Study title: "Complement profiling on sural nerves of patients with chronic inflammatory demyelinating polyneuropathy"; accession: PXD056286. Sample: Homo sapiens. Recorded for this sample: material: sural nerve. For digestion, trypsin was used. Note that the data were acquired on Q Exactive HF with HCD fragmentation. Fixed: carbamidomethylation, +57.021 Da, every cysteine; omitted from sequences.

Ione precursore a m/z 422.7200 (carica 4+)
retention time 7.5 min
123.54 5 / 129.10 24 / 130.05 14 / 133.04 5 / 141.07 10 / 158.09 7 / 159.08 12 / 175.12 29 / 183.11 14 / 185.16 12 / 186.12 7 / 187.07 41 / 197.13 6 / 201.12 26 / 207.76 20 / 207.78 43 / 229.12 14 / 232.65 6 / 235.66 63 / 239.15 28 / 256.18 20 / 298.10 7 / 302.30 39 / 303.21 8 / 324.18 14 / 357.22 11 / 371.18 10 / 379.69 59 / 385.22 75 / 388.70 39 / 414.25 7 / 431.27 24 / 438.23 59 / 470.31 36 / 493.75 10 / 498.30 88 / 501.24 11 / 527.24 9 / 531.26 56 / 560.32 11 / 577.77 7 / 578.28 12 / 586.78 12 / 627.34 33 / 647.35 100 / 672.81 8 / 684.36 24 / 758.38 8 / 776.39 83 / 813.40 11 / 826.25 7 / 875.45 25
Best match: VRELEGEVESEQKR
How sure: 0.99
Chemical formula: C69H118N22O27 | Calculated mass: 1686.8537 Da | Precursor mass error: -1.6 ppm | Bond coverage: 12 of 13 | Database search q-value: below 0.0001 | Order not fixed by the main ion series: V1-R2
Annotated peaks: y5 (647.35) | b4 (498.30) | y6 (776.39) | b3 (385.22) | y7^2+ (438.23) | y6-H2O^2+ (379.69) | y9^2+ (531.26) | internal EG (187.07) | y6^2+ (388.70) | a4 (470.31) | b5 (627.34) | y1 (175.12) | b2-NH3 (239.15) | internal EV-CO (201.12) | y7 (875.45) | b6 (684.36) | y3 (431.27) | b2 (256.18) | y5^2+ (324.18) | internal EV (229.12) | y10-H2O^2+ (586.78) | internal EG-CO (159.08) | b7 (813.40) | y4 (560.32) | a3 (357.22) | y8-H2O^2+ (493.75) | y6-H2O (758.38) | y2 (303.21) | y1-NH3 (158.09) | y3-NH3 (414.25)